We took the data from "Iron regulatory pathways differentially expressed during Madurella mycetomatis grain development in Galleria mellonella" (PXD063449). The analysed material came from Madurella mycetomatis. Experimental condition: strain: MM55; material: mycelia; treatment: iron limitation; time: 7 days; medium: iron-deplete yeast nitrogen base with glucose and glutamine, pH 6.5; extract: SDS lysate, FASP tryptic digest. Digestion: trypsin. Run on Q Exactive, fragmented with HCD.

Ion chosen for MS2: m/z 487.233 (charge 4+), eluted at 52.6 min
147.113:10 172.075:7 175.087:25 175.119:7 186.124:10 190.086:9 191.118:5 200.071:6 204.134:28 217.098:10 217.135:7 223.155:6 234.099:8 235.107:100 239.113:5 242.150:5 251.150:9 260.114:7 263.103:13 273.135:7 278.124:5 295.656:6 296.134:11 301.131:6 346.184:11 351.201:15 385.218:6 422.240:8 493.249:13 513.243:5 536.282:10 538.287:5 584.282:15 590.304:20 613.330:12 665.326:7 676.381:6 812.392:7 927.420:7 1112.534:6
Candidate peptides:
- DFLGTHYGKDFENAFGK [near certain]
Chemical formula: C90H124N22O27
Monoisotopic mass: 1944.9006 Da
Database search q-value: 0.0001
Neutral mass: 1944.903 Da
Order not shown by the fragments: D1-F2, L3-Y7, G8-K9
Peak identities: 147.113: y1; 186.124: y2-H2O; 204.134: y2; 235.107: a2; 239.113: int. TH; 263.103: b2; 273.135: int. HY-CO; 278.124: int. GTH-H2O; 296.134: int. GTH; 301.131: int. HY; 351.201: y3; 422.240: y4; 536.282: y5; 665.326: y6; 812.392: y7; 927.420: y8; 1112.534: y10